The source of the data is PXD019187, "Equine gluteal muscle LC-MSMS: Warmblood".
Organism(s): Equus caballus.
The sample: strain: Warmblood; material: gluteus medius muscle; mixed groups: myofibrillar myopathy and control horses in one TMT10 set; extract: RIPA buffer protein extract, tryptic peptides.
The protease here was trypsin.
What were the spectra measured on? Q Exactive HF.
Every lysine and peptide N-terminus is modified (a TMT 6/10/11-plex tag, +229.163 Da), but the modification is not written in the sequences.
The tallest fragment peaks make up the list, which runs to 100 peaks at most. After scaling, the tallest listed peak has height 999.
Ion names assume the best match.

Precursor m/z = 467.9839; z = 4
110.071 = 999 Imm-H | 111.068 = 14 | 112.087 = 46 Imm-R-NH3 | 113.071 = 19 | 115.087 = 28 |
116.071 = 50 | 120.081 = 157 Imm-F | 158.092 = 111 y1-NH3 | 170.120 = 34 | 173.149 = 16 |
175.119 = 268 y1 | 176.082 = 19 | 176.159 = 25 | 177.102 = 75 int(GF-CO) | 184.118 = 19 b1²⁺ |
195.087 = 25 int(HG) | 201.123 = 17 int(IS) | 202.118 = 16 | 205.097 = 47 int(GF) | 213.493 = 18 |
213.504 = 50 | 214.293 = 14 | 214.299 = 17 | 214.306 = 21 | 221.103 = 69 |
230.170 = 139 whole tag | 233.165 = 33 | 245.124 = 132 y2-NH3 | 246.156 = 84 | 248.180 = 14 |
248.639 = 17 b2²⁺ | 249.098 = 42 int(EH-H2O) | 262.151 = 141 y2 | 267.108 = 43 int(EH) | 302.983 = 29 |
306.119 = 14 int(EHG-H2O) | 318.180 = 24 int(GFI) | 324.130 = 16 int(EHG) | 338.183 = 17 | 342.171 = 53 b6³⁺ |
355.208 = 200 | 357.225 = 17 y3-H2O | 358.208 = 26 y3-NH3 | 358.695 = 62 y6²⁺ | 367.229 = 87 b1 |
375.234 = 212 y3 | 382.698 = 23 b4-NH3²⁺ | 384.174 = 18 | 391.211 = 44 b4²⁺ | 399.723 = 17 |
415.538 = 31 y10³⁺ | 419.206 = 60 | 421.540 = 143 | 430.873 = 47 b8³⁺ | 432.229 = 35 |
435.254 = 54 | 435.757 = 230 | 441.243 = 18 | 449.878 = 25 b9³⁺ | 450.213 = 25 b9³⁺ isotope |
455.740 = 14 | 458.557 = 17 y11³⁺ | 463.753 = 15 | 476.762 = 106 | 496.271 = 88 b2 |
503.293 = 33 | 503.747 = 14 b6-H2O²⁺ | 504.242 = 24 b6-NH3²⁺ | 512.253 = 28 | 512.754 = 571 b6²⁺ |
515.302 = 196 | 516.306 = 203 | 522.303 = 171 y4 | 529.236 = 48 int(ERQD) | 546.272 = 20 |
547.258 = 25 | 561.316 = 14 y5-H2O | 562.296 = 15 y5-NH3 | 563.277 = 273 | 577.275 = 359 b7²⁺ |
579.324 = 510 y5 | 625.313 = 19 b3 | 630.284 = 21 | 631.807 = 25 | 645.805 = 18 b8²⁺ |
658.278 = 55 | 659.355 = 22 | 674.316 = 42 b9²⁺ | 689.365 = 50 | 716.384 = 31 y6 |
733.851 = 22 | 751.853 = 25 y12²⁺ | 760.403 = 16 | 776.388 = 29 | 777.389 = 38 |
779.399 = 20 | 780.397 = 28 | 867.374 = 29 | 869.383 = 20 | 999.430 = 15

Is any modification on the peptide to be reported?
No, nothing to report.

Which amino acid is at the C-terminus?
Arginine, symbol R.

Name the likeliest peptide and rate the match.
HEERQDEHGFISR
Posterior probability: 0.99

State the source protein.
Alpha-crystallin B chain (CRYAB, F6SYI2), residues 97 to 109.

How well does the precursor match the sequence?
The m/z should be 467.9855 in theory, so the error is -3.4 ppm.

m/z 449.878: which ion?
Ion b9³⁺ is the peak at m/z 449.878: the first 9 residues (HEERQDEHG), charge 3+.